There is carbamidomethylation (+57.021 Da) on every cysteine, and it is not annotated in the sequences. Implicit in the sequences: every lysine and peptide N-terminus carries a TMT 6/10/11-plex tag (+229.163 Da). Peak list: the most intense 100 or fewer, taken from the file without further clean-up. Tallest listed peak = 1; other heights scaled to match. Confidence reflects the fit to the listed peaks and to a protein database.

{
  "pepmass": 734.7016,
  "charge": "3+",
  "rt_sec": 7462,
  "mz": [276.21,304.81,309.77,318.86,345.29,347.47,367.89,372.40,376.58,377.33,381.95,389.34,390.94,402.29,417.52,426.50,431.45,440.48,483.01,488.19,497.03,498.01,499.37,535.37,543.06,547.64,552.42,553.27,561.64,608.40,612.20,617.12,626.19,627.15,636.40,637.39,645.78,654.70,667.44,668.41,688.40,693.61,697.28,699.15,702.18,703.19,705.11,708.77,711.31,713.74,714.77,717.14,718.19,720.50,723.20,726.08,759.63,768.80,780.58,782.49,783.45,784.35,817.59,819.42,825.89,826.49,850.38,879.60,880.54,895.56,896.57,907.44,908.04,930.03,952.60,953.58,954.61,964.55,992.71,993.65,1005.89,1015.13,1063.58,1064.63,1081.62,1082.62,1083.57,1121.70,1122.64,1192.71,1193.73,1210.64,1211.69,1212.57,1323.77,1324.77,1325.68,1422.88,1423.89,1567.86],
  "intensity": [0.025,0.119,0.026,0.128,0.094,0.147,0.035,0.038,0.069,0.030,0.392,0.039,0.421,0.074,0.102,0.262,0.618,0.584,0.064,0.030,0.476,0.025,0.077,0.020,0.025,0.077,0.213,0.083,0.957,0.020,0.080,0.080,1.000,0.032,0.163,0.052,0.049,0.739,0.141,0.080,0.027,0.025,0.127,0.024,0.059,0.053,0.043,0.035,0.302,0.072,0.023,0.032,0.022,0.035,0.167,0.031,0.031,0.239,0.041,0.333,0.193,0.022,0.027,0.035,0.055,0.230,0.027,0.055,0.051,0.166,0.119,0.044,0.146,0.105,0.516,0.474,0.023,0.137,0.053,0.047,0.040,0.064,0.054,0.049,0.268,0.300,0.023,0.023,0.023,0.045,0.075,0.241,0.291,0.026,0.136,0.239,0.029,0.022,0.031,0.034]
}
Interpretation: DGPHGSVLEEGLDDYLTR
Assignment confidence: confident, 99%
Formula: C92[13C]4H149N24[15N]O34 | Mass error: +1.2 ppm | Intensity explained: 60% | Cleavages seen: 16 of 17 | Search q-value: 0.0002 | Species: Homo sapiens | Neutral mass: 2201.083 Da | Order not shown by the fragments: T17-R18
Annotated peaks:
276.21  y(2)
389.34  y(3)
552.42  y(4)
667.44  y(5)
782.49  y(6)
895.56  y(7)
952.60  y(8)
1081.62  y(9)
1210.64  y(10)
1323.77  y(11)
1422.88  y(12)
345.29  b(1)
402.29  b(2)
499.37  b(3)
636.40  b(4)
318.86  b(4)^2
347.47  b(5)^2
780.58  b(6)
390.94  b(6)^2
879.60  b(7)
440.48  b(7)^2
992.71  b(8)
497.03  b(8)^2
1121.70  b(9)
561.64  b(9)^2
626.19  b(10)^2
654.70  b(11)^2
711.31  b(12)^2
768.80  b(13)^2
907.44  b(15)^2
535.37  y(4)-17
1063.58  y(9)-18
553.27  y(4)+i
637.39  b(4)+i
668.41  y(5)+i
783.45  y(6)+i
896.57  y(7)+i

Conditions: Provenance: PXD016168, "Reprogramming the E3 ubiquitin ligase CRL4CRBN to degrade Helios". Origin (species): Homo sapiens. Sample details: run type: fraction series; strain: Jurkat; material: cells; health: T-cell acute lymphoblastic leukemia cell line; time: 4 hours; tmt channels: vehicle (DMSO) x3, ALV1 1 µM, ALV2 1 µM; fraction: 20. Cleavage enzyme: trypsin. Spectra were recorded on Orbitrap Fusion Lumos using CID fragmentation. Expect fragment mass errors of up to 0.5 m/z.